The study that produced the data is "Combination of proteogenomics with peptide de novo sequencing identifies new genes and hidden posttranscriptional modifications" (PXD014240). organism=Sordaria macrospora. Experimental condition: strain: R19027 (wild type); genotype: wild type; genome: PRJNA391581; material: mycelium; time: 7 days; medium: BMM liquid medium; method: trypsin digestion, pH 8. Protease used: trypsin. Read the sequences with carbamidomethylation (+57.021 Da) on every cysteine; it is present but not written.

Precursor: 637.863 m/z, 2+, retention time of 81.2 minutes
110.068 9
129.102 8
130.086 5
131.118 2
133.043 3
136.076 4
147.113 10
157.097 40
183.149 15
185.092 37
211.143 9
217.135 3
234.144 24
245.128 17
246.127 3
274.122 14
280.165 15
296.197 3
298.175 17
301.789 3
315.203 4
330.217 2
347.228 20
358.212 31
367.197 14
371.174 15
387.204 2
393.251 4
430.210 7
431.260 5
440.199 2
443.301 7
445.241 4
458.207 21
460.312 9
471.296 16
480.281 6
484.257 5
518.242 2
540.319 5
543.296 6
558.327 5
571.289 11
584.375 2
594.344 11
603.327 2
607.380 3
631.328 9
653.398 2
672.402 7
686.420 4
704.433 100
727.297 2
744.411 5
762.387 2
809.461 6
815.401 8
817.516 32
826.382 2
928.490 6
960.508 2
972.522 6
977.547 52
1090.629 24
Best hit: SPLCIPFILSK (99%)
Monoisotopic mass: 1273.7104 Da | Intensity explained: 83% | Protein: SRP54-type proteins GTP-binding domain-containing protein (SMACR_09270, A0A8S8ZII5) | Residues: 32-42 | Protein's organism: Sordaria macrospora | Neutral mass: 1273.711 Da
Labelled peaks: 129.102 [y1-H2O]; 130.086 [y1-NH3]; 133.043 [imm(C(cam))]; 147.113 [y1]; 157.097 [a2]; 183.149 [int(PL-CO)]; 185.092 [b2]; 211.143 [int(PL)]; 217.135 [int(PF-CO)]; 234.144 [y2]; 245.128 [int(PF)]; 246.127 [int(LC-CO)]; 274.122 [int(LC)]; 280.165 [b3-H2O]; 298.175 [b3]; 347.228 [y3]; 358.212 [int(IPF)]; 371.174 [int(PLC)]; 387.204 [int(LCI)]; 430.210 [a4]; 440.199 [b4-H2O]; 458.207 [b4]; 460.312 [y4]; 471.296 [int(IPFI)]; 484.257 [int(PLCI)]; 518.242 [int(CIPF)]; 543.296 [a5]; 558.327 [int(PFILS)]; 571.289 [b5]; 594.344 [y10²⁺]; 607.380 [y5]; 686.420 [y6-H2O]; 704.433 [y6]; 817.516 [y7]; 928.490 [b8]; 977.547 [y8]; 1090.629 [y9]